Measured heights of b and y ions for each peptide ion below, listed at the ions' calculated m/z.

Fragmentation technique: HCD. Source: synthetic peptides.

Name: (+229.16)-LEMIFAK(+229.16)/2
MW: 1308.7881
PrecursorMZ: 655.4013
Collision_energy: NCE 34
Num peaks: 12
343.25 71 b1
376.28 51 y1
447.31 50 y2
472.30 86 b2
594.38 100 y3
603.34 75 b3
707.47 50 y4
716.42 78 b4
838.51 57 y5
863.49 34 b5
934.53 27 b6
967.55 61 y6

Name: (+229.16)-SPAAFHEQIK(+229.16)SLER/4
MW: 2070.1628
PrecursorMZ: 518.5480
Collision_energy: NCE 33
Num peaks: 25
175.12 23 y1
317.20 11 b1
417.25 5 y3
420.73 25 b6²⁺
431.27 11 y5²⁺
456.93 64 y9³⁺
485.25 11 b7²⁺
485.29 11 b3
487.81 18 y6²⁺
504.28 7 y4
505.95 11 y10³⁺
523.30 9 b10³⁺
529.63 5 y11³⁺
549.28 9 b8²⁺
551.84 55 y7²⁺
556.33 55 b4
585.66 9 y13³⁺
590.01 5 b12³⁺
605.82 2 b9²⁺
616.36 100 y8²⁺
633.02 11 b13³⁺
684.89 43 y9²⁺
703.40 45 b5
758.43 5 y10²⁺
793.95 5 y11²⁺

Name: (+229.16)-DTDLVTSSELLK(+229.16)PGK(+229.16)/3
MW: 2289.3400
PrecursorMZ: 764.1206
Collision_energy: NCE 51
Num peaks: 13
345.20 19 b1
376.28 15 y1
433.30 8 y2
446.24 6 b2
530.35 32 y3
561.27 100 b3
674.36 37 b4
773.42 14 b5
874.47 4 b6
887.61 1 y4
961.50 2 b7
1048.54 1 b8
1177.58 2 b9

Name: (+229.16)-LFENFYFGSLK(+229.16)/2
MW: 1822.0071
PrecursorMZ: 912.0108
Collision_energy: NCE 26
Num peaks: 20
343.25 100 b1
376.28 100 y1
489.36 29 y2
490.32 57 b2
576.39 29 y3
619.37 86 b3
633.41 86 y4
733.41 43 b4
780.48 71 y5
880.48 71 b5
943.55 71 y6
1043.54 57 b6
1090.61 43 y7
1190.61 57 b7
1204.66 71 y8
1247.63 14 b8
1333.70 43 y9
1334.66 43 b9
1447.75 43 b10
1480.77 86 y10

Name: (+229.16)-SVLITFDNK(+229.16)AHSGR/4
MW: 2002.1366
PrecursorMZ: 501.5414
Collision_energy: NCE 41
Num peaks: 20
175.12 14 y1
228.62 3 y4²⁺
232.14 3 y2
317.20 22 b1
319.17 12 y3
333.53 2 y7³⁺
416.27 81 b2
420.89 3 y9³⁺
442.77 4 y6²⁺
454.58 1 y10³⁺
456.23 10 y4
499.79 34 y7²⁺
527.27 9 y5
529.35 100 b3
557.30 26 y8²⁺
630.84 25 y9²⁺
642.44 20 b4
681.36 29 y10²⁺
737.90 4 y11²⁺
743.49 5 b5

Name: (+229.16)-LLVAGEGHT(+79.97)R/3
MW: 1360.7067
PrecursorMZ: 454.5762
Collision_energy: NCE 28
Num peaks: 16
175.12 15 y1
247.10 6 y3²⁺
275.61 15 y4²⁺
340.13 3 y5²⁺
343.25 20 b1
368.64 13 y6²⁺
404.16 14 y7²⁺
456.34 100 b2
550.21 17 y4
555.41 92 b3
626.44 24 b4
683.47 30 b5
736.28 16 y6
807.31 9 y7
812.51 8 b6
869.53 6 b7

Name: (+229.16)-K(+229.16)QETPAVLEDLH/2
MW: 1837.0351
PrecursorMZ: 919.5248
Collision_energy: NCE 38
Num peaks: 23
156.08 100 y1
269.16 21 y2
384.19 8 y3
513.23 5 y4
557.34 56 b6²⁺
587.43 18 b1
606.87 43 b7²⁺
626.31 5 y5
663.41 12 b8²⁺
715.49 9 b2
725.38 1 y6
727.93 8 b9²⁺
785.45 41 b10²⁺
841.99 2 b11²⁺
844.53 20 b3
893.47 2 y8
945.58 17 b4
1042.63 1 b5
1113.67 12 b6
1212.74 9 b7
1325.82 3 b8
1454.86 2 b9
1569.89 10 b10

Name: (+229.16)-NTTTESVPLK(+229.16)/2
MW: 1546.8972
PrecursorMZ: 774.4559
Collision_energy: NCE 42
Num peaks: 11
344.21 38 b1
376.28 78 y1
445.26 25 b2
489.36 16 y2
546.31 19 b3
586.41 100 y3
647.36 13 b4
685.48 5 y4
776.40 44 b5
863.43 51 b6
962.50 11 b7